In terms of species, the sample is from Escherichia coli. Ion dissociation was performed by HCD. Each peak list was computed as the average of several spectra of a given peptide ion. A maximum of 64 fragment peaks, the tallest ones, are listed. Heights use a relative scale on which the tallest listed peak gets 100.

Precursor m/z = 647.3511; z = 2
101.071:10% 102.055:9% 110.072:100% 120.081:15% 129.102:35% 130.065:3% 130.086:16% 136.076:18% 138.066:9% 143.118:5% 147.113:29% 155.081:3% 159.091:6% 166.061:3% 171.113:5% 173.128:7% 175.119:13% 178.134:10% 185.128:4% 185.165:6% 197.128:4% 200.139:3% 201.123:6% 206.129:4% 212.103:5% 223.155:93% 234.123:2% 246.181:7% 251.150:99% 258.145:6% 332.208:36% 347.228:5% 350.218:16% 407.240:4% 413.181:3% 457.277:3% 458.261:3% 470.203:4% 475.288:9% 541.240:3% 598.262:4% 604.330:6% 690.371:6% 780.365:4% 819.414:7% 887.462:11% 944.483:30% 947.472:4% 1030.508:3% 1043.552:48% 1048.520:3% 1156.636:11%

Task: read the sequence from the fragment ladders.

Precursor at m/z 647.3511 and 2+, hence neutral mass 1292.688 Da.

y ions: C-terminus first, starting mass water plus a proton (19.018):
y1 147.113: +128.095 = K
y2 246.181: +99.068 = V
y3 347.228: +101.047 = T
y4 475.288: +128.060 = Q
y5 604.330: +129.042 = E
y7 887.462: +283.132 = maybe P + W; order not shown
y8 944.483: +57.021 = G
y9 1043.552: +99.069 = V
y10 1156.636: +113.084 = L/I
Difference between MH+ and the last y ion: 137.06 = H

b series read N-terminus first; origin at a proton (1.007):
b2 251.150: +250.143 = maybe H + L/I; order not shown
b3 350.218: +99.068 = V
b4 407.240: +57.022 = G
b6 690.371: +283.131 = maybe P + W; order not shown
b7 819.414: +129.043 = E
b8 947.472: +128.058 = Q
b9 1048.520: +101.048 = T
Difference between MH+ less water and the last b ion: 227.16 = maybe K + V; order not shown

The steps fix HLVG[gap 283.131]EQTVK, where a mass stands for residues that they leave open. Leu and Ile weigh the same, so both are written L.

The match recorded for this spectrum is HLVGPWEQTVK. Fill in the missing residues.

283.131 = PW (calculated 283.132)
Calculated mass 1292.688 Da; observed 1292.688 Da.

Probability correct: 0.99
Fragment ions:
147.113,y1
246.181,y2
347.228,y3
475.288,y4
604.330,y5
887.462,y7
944.483,y8
1043.552,y9
1156.636,y10
251.150,b2
350.218,b3
407.240,b4
690.371,b6
819.414,b7
947.472,b8
1048.520,b9
129.102,y1-18
130.086,y1-17
457.277,y4-18
458.261,y4-17
332.208,b3-18
1030.508,b9-18
223.155,a2
155.081,internal-GP
173.128,internal-TV-28
201.123,internal-TV
413.181,internal-PWE
470.203,internal-GPWE
541.240,internal-PWEQ
101.071,imm Q
102.055,imm E
110.072,imm H
159.091,imm W